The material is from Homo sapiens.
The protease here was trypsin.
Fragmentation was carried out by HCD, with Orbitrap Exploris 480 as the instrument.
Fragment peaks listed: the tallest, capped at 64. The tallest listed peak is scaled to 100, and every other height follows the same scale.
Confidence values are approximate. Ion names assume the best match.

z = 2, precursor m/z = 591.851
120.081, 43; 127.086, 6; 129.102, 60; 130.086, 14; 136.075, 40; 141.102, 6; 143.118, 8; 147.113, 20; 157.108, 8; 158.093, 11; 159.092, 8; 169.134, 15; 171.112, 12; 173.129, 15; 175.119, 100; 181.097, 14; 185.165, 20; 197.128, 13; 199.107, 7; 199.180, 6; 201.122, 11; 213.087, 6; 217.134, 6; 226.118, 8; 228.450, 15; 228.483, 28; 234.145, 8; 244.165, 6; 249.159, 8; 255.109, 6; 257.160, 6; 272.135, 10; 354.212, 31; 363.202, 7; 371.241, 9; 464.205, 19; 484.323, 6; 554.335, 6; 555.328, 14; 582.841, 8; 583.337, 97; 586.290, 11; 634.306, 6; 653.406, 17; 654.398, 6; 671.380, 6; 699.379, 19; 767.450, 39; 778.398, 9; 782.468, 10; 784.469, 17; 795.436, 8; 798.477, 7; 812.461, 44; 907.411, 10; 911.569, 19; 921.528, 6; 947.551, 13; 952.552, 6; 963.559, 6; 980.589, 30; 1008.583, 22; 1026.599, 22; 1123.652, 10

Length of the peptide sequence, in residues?
10 residues long.

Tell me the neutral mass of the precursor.
1181.687 Da; that is (m/z − 1.00728) times 2.

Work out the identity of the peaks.
157.108,y1-H2O
158.093,y1-NH3
169.134,internal-PV-CO
173.129,internal-SI-CO
175.119,y1
197.128,internal-PV
201.122,internal-SI
255.109,b2-NH3
257.160,y2-NH3
272.135,b2
354.212,y3-NH3
371.241,y3
484.323,y4
582.841,precursor-H2O++
583.337,precursor-NH3++
586.290,b5
671.380,a6
699.379,b6
784.469,a7
795.436,b7-NH3
798.477,y7
812.461,b7
911.569,y8
980.589,a9
1008.583,b9
1026.599,y9

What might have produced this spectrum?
{"RDLNSILPVR": "high"}